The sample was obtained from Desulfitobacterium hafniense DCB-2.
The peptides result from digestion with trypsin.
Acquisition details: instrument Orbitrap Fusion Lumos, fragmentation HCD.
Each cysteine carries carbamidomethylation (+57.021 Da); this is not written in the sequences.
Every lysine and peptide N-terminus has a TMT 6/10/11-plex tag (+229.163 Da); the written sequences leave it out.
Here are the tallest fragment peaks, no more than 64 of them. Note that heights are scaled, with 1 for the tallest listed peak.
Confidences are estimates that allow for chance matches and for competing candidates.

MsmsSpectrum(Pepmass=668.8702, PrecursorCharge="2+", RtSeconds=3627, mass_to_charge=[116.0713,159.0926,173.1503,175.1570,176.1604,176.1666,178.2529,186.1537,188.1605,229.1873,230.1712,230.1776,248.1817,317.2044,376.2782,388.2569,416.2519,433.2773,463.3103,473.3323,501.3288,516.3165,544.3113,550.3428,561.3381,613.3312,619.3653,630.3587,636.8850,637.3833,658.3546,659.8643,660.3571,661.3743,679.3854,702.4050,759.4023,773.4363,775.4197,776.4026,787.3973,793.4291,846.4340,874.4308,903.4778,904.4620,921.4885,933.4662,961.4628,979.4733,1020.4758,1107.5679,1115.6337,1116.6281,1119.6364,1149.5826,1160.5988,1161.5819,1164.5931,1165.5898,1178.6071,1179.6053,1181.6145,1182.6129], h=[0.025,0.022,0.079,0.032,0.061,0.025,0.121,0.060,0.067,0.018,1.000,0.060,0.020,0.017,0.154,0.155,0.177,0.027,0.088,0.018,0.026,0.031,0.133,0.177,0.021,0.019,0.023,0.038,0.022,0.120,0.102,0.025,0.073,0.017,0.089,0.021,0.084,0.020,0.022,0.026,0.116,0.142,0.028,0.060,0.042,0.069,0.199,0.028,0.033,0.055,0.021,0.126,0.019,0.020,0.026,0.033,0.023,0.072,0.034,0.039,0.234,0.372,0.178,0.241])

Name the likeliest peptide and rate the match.
  WQNESSK (high, 99%)

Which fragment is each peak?
* 159.0926 = W immonium
* 230.1712 = intact tag
* 376.2782 = y1
* 388.2569 = a1
* 416.2519 = b1
* 463.3103 = y2
* 516.3165 = a2
* 544.3113 = b2
* 550.3428 = y3
* 630.3587 = a3
* 658.3546 = b3
* 659.8643 = p-H2O++
* 660.3571 = p-NH3++
* 661.3743 = y4-H2O
* 679.3854 = y4
* 759.4023 = a4
* 775.4197 = y5-H2O
* 776.4026 = y5-NH3
* 787.3973 = b4
* 793.4291 = y5
* 846.4340 = a5
* 874.4308 = b5
* 903.4778 = y6-H2O
* 904.4620 = y6-NH3
* 921.4885 = y6
* 933.4662 = a6
* 961.4628 = b6

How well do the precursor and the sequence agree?
Calculated m/z 668.8667 implies an error of +5.2 ppm.

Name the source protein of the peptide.
FHA domain containing protein (Dhaf_3848, B8FS76), residues 142 to 148.

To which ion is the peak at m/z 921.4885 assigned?
It is y6 at m/z 921.4885: the last 6 residues (QNESSK), charge 1+.

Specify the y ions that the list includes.
y1, y2, y3, y4, y5 and y6.